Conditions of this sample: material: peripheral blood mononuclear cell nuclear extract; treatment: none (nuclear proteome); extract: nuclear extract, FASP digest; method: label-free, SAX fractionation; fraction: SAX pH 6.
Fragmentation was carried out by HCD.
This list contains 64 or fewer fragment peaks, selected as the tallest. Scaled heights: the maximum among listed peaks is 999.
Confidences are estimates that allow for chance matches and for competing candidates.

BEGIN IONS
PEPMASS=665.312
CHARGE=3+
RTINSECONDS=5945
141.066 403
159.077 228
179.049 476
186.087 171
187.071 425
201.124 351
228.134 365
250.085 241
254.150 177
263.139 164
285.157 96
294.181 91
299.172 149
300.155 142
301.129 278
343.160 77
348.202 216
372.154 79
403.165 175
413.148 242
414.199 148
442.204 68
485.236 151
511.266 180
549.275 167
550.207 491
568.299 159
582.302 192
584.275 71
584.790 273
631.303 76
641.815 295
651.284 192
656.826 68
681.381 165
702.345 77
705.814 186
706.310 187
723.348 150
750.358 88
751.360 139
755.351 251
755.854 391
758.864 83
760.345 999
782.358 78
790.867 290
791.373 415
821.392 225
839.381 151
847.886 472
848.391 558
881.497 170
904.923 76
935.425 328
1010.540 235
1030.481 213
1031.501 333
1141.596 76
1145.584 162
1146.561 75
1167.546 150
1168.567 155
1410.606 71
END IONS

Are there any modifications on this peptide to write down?
Yes: carbamidomethylation on C18.

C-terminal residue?
C (cysteine).

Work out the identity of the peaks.
- 179.05: y1 +C[+57.0215]
- 250.09: y2 +A
- 413.15: y3 +Y
- 550.21: y4 +H
- 760.35: y6 +PL
- 1030.48: y9 +GNV
- 1167.55: y10 +H
- 584.28: y10^2
- 705.81: y12^2 +NE
- 755.35: y13^2 +V
- 790.87: y14^2 +A
- 847.89: y15^2 +N
- 187.07: b2 +AD
- 300.16: b3 +I
- 414.20: b4 +N
- 485.24: b5 +A
- 782.36: y14-NH3^2
- 839.38: y15-NH3^2
- 159.08: a2
- 285.16: internal NAV
- 299.17: internal INA
- 343.16: internal DIN
- 348.20: internal PLH
- 511.27: internal PLHY
- 582.30: internal PLHYA
- 706.31: y12^2 iso1
- 755.85: y13^2 iso1
- 791.37: y14^2 iso1
- 848.39: y15^2 iso1

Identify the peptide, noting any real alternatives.
ADINAVNEHGNVPLHYAC[+57.0215] (prob. 0.99)

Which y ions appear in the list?
y1, y2, y3, y4, y6, y9, y10, y12, y13, y14 and y15.

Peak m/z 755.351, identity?
The peak at m/z 755.351 is y13^2: the last 13 residues (VNEHGNVPLHYAC), charge 2+.

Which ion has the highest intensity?
The signal at m/z 760.345 corresponds to y6, namely the last 6 residues (PLHYAC), charge 1+.

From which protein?
Scaffold protein ILK (ILK, Q13418), residues 91 to 108.